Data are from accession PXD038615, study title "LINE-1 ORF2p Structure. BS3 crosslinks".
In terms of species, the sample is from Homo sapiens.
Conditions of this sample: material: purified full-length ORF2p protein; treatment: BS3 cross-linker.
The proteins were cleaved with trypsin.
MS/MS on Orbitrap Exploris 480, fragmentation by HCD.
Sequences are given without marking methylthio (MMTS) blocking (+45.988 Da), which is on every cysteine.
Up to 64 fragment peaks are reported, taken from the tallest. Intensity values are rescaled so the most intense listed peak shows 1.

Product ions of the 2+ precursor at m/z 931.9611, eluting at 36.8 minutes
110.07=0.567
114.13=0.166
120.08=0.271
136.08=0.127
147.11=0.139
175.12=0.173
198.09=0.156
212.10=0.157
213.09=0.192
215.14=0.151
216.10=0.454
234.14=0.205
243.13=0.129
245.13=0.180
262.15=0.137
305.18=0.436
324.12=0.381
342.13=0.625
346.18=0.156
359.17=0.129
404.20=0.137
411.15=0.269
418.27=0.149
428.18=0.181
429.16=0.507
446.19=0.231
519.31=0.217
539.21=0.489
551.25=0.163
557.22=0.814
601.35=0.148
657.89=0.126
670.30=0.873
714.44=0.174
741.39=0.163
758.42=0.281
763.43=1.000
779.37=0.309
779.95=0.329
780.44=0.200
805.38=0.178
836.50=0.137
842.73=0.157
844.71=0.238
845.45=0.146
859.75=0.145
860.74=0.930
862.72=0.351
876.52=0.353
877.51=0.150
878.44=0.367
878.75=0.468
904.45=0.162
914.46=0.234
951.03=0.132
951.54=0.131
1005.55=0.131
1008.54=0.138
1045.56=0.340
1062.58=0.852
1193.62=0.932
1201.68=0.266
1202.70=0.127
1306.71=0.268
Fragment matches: 147.11 (y1 +K), 234.14 (y2 +S), 305.18 (y3 +A), 418.27 (y4 +I), 519.31 (y5 +T), 763.43 (y7 +PF), 876.52 (y8 +L), 1005.55 (y9 +E), 1062.58 (y10 +G), 1193.62 (y11 +M), 1306.71 (y12 +I), 213.09 (b2 +[Gln->pyro-Glu]-QT), 342.13 (b3 +E), 429.16 (b4 +S), 557.22 (b5 +Q), 670.30 (b6 +I), 1045.56 (y10-NH3), 324.12 (b3-H2O), 411.15 (b4-H2O), 539.21 (b5-H2O), 198.09 (int. SQ-H2O), 215.14 (int. TI), 216.10 (int. SQ), 243.13 (int. EL), 245.13 (int. IM), 346.18 (int. PFT), 446.19 (int. TESQ), 120.08 (immonium F)
Ranked matches:
  [Gln->pyro-Glu]-QTESQIMGELPFTIASK	99%
PTMs: cyclisation to pyroglutamate on the N-terminus | Monoisotopic mass: 1861.9132 Da | Error: -3.0 ppm | Intensity explained: 57% | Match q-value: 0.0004 | Organism: Homo sapiens | Order not fixed by the main ion series: Q1-T2, P11-F12